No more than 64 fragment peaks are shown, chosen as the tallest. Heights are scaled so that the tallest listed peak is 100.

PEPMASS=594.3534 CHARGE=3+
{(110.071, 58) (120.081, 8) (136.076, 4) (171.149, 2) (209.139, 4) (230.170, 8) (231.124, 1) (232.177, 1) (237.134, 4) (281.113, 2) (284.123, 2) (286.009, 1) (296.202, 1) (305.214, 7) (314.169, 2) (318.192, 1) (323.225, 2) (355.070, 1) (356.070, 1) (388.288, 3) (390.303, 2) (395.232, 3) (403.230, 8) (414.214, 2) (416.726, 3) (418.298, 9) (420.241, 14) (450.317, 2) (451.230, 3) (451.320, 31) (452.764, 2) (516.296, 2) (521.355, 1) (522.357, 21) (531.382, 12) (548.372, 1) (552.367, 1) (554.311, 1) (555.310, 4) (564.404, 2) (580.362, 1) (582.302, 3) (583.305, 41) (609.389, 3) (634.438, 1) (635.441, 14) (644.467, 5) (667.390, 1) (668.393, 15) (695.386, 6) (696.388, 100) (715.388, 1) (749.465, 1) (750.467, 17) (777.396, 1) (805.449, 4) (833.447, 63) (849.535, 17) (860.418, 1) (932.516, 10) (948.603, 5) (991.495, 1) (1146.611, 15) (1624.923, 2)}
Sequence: [+304.2071]-DYIHVVDLAK[+304.2071] - very strong, 99%
PTMs: a TMTpro tag on the N-terminus and a TMTpro tag on K10 | Elemental formula: C70[13C]14H135N15[15N]4O22 | Monoisotopic mass: 1780.0380 Da | Mass error: +0.2 ppm | Matched intensity: 80% | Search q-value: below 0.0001 | Protein: UDP-glucose 4-epimerase (Gale, Q8R059) | Protein positions: 239-248 | Species: Mus musculus | Precursor neutral mass: 1780.038 Da | Stretches of unproven order: none
Assigned peaks: b3+ (696.388); b4+ (833.447); H immonium (110.071); b2+ (583.305); y1+ (451.320); y2+ (522.357); y4+ (750.467); y5+ (849.535); a3+ (668.393); b7+ (1146.611); b1+ (420.241); y3+ (635.441); b5+ (932.516); intact tag (305.214); y6+ (948.603); a4+ (805.449); internal HV (237.134); Y immonium (136.076); a2+ (555.310); internal HV-CO (209.139); internal HVVD (451.230); internal VVD (314.169); b6++ (516.296); internal YIH (414.214)

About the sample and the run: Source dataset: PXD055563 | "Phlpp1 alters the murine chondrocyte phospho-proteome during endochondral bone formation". Sample species: Mus musculus. Conditions of this sample: material: chondrocytes; extract: total protein (unenriched); fraction: 06. The peptides result from digestion with trypsin. Spectrometer: Orbitrap Fusion Lumos.